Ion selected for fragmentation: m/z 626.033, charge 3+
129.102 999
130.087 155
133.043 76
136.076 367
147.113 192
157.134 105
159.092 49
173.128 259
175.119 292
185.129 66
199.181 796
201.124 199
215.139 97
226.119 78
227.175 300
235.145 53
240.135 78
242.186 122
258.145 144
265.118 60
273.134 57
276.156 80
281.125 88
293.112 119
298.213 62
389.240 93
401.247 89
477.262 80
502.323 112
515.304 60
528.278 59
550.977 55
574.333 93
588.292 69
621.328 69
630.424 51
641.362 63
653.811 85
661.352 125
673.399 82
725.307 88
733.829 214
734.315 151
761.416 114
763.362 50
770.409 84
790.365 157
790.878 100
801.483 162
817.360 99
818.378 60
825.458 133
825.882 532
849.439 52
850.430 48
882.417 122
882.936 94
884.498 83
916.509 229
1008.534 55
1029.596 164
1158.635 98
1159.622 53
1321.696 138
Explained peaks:
| m/z | ion |
|---|---|
| 147.113 | y1 |
| 276.156 | y2 |
| 389.240 | y3 |
| 502.323 | y4 |
| 630.424 | y5 |
| 801.483 | y7 |
| 401.247 | y7²⁺ |
| 916.509 | y8 |
| 1029.596 | y9 |
| 515.304 | y9²⁺ |
| 1158.635 | y10 |
| 1321.696 | y11 |
| 661.352 | y11²⁺ |
| 761.416 | y13²⁺ |
| 825.458 | y14²⁺ |
| 227.175 | b2 |
| 129.102 | y1-H2O |
| 130.087 | y1-NH3 |
| 258.145 | y2-H2O |
| 199.181 | a2 |
| 136.076 | immonium Y |
Candidate peptides:
  ILKTVYELDGNKLLEK [0.99]
Formula: C86H146N20O26 | Theoretical neutral mass: 1875.0717 Da | Share of listed intensity explained: 50% | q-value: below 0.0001 | Organism: Dreissena polymorpha | Order not fixed by the main ion series: T4-V5, G10-N11

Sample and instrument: The sample derives from Dreissena polymorpha. Hemolymph centrifuged into hemocytes (Tri-reagent extraction) and plasma (acetone precipitation); short SDS-PAGE migration, single band, trypsin digestion; nanoLC C18 90 min gradient, Q Exactive HF data-dependent Top20, spectral counting. Protease used: trypsin. Run on Q Exactive HF.